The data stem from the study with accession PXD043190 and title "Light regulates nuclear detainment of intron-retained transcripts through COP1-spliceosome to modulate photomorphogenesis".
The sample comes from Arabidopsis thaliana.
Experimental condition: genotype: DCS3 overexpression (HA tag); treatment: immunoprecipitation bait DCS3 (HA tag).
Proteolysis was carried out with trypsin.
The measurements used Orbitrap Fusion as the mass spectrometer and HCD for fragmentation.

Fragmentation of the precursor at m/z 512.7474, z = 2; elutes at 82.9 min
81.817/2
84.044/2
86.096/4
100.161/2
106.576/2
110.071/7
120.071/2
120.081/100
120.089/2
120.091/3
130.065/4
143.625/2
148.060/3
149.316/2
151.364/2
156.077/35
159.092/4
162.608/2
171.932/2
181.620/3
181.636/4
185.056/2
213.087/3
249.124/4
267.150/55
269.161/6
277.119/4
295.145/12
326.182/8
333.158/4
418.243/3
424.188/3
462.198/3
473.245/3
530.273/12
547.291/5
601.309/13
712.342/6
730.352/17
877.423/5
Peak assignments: 84.044: immonium E-H2O | 86.096: immonium L/I | 110.071: immonium H | 120.081: immonium F | 156.077: y1 | 249.124: int(FE-CO) | 267.150: a2 | 269.161: y2 | 277.119: int(FE) | 295.145: b2 | 326.182: y3 | 333.158: int(AGFG) | 424.188: b3 | 473.245: y4 | 530.273: y5 | 601.309: y6 | 712.342: y7-H2O | 730.352: y7 | 877.423: y8
Best match: FFEAGFGIH 0.99
Modified residues: none | Elemental formula: C51H65N11O12 | Calculated mass: 1023.4814 Da | Error: -1.1 ppm | Matched intensity: 84% | Cleavages seen: 8 of 8 | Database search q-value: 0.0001